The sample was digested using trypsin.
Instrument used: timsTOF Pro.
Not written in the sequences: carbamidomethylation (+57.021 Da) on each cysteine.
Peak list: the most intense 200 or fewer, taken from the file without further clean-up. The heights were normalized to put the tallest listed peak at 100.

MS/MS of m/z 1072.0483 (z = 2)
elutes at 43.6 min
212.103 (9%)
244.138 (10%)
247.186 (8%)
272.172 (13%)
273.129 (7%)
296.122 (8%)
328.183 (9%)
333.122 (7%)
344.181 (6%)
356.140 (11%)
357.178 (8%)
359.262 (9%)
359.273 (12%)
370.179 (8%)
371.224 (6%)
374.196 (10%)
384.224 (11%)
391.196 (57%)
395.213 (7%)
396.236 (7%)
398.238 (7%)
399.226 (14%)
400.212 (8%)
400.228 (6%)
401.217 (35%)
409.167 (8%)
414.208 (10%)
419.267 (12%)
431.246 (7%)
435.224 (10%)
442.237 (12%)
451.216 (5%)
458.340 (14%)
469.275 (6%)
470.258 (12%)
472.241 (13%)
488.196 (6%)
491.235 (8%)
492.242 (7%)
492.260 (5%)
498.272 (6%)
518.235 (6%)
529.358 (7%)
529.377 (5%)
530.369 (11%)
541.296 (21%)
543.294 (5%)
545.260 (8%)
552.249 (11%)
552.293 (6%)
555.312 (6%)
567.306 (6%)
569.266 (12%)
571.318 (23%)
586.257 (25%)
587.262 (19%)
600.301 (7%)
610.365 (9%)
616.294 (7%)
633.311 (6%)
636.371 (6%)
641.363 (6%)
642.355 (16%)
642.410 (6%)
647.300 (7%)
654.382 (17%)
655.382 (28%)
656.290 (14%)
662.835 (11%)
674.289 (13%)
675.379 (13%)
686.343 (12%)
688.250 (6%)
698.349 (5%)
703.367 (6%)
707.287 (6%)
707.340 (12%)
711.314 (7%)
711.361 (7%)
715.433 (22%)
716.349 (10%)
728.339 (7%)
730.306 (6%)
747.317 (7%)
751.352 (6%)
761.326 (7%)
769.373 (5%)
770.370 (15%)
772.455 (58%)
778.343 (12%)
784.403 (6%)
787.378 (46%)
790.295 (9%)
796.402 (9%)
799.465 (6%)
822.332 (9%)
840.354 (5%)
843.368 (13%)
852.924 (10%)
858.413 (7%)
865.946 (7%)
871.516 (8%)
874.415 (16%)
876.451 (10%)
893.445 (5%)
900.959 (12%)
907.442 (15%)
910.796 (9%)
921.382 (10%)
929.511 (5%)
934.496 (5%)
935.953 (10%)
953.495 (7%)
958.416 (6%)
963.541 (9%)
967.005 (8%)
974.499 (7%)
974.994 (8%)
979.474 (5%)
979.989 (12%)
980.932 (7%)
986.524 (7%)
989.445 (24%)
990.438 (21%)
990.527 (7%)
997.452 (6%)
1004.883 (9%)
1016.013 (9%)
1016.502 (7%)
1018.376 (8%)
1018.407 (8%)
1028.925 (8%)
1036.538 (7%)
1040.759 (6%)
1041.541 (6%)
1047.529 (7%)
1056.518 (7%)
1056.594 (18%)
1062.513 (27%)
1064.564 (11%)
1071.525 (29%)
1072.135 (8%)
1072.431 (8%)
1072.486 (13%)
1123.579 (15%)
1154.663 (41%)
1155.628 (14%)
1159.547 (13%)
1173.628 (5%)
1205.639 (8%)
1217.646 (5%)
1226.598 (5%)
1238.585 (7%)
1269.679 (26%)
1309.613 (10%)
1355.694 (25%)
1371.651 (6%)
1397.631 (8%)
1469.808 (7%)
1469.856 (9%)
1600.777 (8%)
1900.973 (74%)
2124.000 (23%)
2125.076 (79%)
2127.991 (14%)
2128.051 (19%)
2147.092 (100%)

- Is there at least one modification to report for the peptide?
  No, none to report.

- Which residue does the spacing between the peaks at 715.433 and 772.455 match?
  The gap equals 57.022 and corresponds to glycine (G), which has a residue mass of 57.021.

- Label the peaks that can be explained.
  y3 +LKV 359.262 | y4 +V 458.340 | y5 +A 529.377 | y7 +GE 715.433 | y8 +G 772.455 | y9 +V 871.516 | y11 +PW 1154.663 | y12 +D 1269.679 | y14 +IS 1469.808 | y19 1900.973 | b3 +IET 344.181 | b5 +GA 472.241 | b7 +DS 674.289 | b8 +I 787.378 | b9 +S 874.415 | b10 +D 989.445 | b13 +PWV 1371.651 | b6-18 569.266 | b7-18 656.290 | b8-18 769.373 | internal GEAV 357.178

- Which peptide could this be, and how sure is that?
  IETGADSISDPWVGGEAVLKV (almost certain)

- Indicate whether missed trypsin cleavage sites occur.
  The chain stayed uncut after K20, which makes 1.

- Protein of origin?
  phospholipase C (CCNA_03126, A0A0H3CCF7), residues 666 to 686.

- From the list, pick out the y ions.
  y3, y4, y5, y7, y8, y9, y11, y12, y14 and y19.